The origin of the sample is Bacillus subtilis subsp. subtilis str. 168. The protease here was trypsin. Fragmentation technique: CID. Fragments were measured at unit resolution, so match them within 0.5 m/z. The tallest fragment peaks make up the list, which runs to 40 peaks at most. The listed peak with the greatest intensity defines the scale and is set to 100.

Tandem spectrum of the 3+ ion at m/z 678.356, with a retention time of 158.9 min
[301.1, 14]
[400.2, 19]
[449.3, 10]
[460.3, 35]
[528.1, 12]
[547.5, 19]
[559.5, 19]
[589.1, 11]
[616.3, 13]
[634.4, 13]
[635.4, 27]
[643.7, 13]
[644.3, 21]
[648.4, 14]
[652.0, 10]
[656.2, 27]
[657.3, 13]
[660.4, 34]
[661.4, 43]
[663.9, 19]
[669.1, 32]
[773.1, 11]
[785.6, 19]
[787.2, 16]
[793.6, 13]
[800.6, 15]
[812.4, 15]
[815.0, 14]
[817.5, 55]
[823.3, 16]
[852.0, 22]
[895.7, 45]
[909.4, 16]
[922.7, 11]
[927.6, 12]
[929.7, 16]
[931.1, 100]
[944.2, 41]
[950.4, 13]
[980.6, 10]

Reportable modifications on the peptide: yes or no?
Yes. Modification(s): carbamylation on the N-terminus.

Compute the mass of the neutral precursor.
That works out to 2032.046 Da: (m/z − 1.00728) × 3.

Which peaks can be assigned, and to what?
460.3: y4 | 559.5: y5 +V | 800.6: y7 +QL | 929.7: y8 +E | 817.5: y14^2 | 895.7: y16^2 +GV | 931.1: y17^2 +A | 301.1: b3 +[Carbamyl]-EAG | 400.2: b4 +V | 852.0: b15^2 | 944.2: b17^2 +LA

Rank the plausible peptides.
1. [Carbamyl]-EAGVEYADLIEQLVELAK, probable, 85%
2. other, unlikely, 15%

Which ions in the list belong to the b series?
b3, b4, b15 and b17.

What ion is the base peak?
The identity of the m/z 931.1 peak is y17^2: the last 17 residues (AGVEYADLIEQLVELAK), charge 2+.

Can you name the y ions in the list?
y4, y5, y7, y8, y14, y16 and y17.

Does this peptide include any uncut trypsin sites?
Zero missed sites.